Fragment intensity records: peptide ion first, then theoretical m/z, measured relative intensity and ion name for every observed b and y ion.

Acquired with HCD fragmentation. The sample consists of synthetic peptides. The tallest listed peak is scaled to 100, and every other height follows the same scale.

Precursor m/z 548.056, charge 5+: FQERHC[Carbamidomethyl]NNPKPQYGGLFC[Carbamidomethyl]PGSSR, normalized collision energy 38
(175.119,13) = y1
(252.132,21) = y5²⁺
(262.151,3) = y2
(276.134,3) = b2
(349.183,6) = y3
(406.204,30) = y4
(486.709,4) = b7²⁺
(503.257,100) = y5
(543.730,10) = b8²⁺
(561.278,3) = b4
(592.257,3) = b9²⁺
(600.777,2) = y11²⁺
(656.304,4) = b10²⁺
(663.288,3) = y6
(698.337,6) = b5
(713.333,4) = y13²⁺
(907.413,16) = b15²⁺
(963.955,3) = b16²⁺
(972.410,3) = b7
(1086.453,8) = b8
(1200.547,7) = y11
(1311.601,4) = b10

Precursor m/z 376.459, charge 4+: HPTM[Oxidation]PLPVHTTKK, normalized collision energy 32
(147.113,19) = y1
(235.119,68) = b2
(242.105,17) = b4²⁺
(275.208,6) = y2
(307.685,20) = y5²⁺
(336.167,42) = b3
(357.219,6) = y6²⁺
(376.255,13) = y3
(405.745,43) = y7²⁺
(462.287,2) = y8²⁺
(477.303,19) = y4
(483.202,100) = b4
(614.362,39) = y5
(713.430,10) = y6
(810.483,24) = y7

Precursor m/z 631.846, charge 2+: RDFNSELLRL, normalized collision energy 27
(132.102,8) = y1
(272.135,36) = b2
(288.203,7) = y2
(375.164,6) = b6²⁺
(401.287,8) = y3
(419.204,6) = b3
(431.706,6) = b7²⁺
(514.371,48) = y4
(533.247,9) = b4
(566.299,100) = b9²⁺
(620.279,6) = b5
(643.414,5) = y5
(730.446,9) = y6
(749.321,71) = b6
(844.489,9) = y7
(862.405,54) = b7
(975.489,34) = b8
(991.557,40) = y8
(1106.584,23) = y9

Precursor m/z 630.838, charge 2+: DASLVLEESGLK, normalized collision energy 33
(147.113,7) = y1
(187.071,39) = b2
(260.197,5) = y2
(274.103,60) = b3
(317.218,12) = y3
(387.187,27) = b4
(404.250,27) = y4
(437.748,1) = y8²⁺
(486.256,10) = b5
(494.290,1) = y9²⁺
(533.293,21) = y5
(599.340,1) = b6
(662.336,37) = y6
(728.383,2) = b7
(775.420,100) = y7
(874.488,70) = y8
(987.572,15) = y9
(1074.604,13) = y10

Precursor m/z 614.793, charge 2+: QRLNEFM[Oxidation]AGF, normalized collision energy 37
(166.086,72) = y1
(223.108,41) = y2
(285.167,7) = b2
(294.145,4) = y3
(321.172,13) = b5²⁺
(394.706,10) = b6²⁺
(398.251,4) = b3
(468.224,5) = b7²⁺
(512.294,15) = b4
(641.337,100) = b5
(788.405,69) = b6
(935.440,17) = b7
(1006.477,3) = b8
(1063.499,6) = b9